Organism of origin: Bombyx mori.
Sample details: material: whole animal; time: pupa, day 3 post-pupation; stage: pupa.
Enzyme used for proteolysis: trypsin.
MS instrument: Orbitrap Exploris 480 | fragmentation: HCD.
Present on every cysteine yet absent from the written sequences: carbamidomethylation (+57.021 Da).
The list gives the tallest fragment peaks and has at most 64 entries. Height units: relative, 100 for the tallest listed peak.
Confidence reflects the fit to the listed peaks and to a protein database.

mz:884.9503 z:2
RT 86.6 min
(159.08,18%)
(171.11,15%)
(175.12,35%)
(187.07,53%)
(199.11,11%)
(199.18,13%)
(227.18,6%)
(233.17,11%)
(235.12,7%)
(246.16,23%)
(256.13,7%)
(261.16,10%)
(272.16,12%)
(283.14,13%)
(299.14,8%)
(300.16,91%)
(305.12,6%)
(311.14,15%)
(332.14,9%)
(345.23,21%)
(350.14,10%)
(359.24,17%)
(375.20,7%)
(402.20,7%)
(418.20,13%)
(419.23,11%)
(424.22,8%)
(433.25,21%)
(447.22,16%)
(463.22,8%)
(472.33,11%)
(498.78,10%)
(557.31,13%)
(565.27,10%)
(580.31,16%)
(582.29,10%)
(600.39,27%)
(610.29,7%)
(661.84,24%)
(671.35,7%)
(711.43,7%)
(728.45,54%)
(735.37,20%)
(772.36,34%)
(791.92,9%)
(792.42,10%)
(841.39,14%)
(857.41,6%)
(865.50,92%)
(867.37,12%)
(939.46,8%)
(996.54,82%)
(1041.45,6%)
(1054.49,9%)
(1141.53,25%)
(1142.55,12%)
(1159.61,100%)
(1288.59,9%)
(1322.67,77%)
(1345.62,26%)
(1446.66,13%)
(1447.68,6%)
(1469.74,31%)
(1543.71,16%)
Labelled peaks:
  159.08 a2
  175.12 y1
  187.07 b2
  199.18 int. II-CO
  227.18 int. II
  233.17 int. LF-CO
  246.16 y2
  261.16 int. LF
  272.16 a3
  283.14 int. FY-CO
  300.16 b3
  311.14 int. FY
  359.24 y3
  419.23 a4
  424.22 int. LFY
  433.25 y7^2+
  447.22 b4
  472.33 y4
  498.78 y8^2+
  580.31 y9^2+
  600.39 y5
  610.29 b5
  661.84 y10^2+
  728.45 y6
  735.37 y11^2+
  791.92 y12^2+
  792.42 y12^2+ M+1
  865.50 y7
  996.54 y8
  1041.45 b8
  1159.61 y9
  1322.67 y10
  1469.74 y11
Putative peptide: GELFYYMHQQIIAR
Assignment confidence: confident, 99%
Modified residues: none
Elemental formula: C82H121N21O21S
Monoisotopic mass: 1767.8767 Da
Mass error: +5.3 ppm
Explained intensity: 72%
Precursor neutral mass: 1767.886 Da